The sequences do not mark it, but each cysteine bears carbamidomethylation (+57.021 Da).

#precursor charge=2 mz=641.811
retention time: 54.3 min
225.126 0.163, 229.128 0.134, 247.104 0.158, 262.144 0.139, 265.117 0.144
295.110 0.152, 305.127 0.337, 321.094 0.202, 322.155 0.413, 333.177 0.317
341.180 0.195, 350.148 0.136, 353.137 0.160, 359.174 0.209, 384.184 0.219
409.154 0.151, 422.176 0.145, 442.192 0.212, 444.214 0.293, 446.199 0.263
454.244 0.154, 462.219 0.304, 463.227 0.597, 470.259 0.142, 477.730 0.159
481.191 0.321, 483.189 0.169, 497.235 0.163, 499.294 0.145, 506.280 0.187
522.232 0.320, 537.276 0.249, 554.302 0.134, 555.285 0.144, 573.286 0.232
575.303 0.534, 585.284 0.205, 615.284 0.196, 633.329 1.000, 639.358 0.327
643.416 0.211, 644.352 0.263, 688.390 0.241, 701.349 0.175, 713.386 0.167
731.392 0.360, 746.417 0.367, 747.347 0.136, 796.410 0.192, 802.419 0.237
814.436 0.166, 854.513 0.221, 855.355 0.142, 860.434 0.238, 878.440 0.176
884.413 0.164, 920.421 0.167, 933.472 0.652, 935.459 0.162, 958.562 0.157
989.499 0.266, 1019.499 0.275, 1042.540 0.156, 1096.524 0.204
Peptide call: WYMNILEADK, firm
Modifications: none; Theoretical neutral mass: 1281.6064 Da; Intensity explained: 28%; Precursor neutral mass: 1281.607 Da; Residues the ladder does not order: D9-K10
Labelled peaks: y(2) at 262.144; a(2) at 322.155; y(3) at 333.177; b(2) at 350.148; internal MNI at 359.174; internal YMN at 409.154; y(4)-H2O at 444.214; y(4) at 462.219; internal NILE at 470.259; b(3) at 481.191; y(5) at 575.303; y(6) at 688.390; y(7) at 802.419; y(8) at 933.472; y(9) at 1096.524

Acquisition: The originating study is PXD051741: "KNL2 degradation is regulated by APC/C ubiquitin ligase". The sample derives from Arabidopsis thaliana. Experimental condition: extract: IgG bead affinity purification, in-gel tryptic digest. Protease: trypsin. The spectra were recorded on maXis.